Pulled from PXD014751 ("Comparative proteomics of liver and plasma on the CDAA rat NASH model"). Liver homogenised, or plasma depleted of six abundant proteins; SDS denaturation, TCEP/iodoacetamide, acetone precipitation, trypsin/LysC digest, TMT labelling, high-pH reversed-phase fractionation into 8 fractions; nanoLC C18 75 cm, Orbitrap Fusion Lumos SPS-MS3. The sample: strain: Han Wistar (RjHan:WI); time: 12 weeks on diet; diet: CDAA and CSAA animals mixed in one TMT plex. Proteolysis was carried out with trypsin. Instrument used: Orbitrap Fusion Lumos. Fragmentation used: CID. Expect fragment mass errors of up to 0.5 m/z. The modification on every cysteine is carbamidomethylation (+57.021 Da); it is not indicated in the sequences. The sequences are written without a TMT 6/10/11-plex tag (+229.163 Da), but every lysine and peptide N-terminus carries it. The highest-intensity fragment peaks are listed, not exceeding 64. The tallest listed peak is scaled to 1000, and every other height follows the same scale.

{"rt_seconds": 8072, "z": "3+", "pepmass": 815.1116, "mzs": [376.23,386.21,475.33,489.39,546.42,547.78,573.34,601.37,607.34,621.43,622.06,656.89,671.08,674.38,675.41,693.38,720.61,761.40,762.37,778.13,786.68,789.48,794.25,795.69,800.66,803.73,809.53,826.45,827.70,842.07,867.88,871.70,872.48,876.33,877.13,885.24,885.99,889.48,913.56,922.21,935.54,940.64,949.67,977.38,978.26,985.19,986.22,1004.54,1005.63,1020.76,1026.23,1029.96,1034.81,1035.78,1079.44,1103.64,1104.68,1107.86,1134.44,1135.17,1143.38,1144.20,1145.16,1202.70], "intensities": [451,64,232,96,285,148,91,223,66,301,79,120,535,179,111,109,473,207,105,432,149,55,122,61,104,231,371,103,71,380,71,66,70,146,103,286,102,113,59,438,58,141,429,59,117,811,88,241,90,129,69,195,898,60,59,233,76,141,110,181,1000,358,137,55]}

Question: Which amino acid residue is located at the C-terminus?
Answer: Lysine, written K.

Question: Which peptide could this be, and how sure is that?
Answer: GVSQPQPGRENFQNWLK
Assignment confidence: firm

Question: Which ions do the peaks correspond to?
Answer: b16++ 1034.81; y1+ 376.23; y13++ 922.21; b14++ 885.24; b4+ 601.37; y10++ 761.40; y15++ 1029.96; b15++ 978.26; b6+ 826.45; y2+ 489.39; a4+ 573.34; b2+ 386.21; y16++ 1079.44; y4+ 789.48

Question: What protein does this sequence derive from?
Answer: Transgelin-2 (Tagln2, Q5XFX0), residues 41 to 57.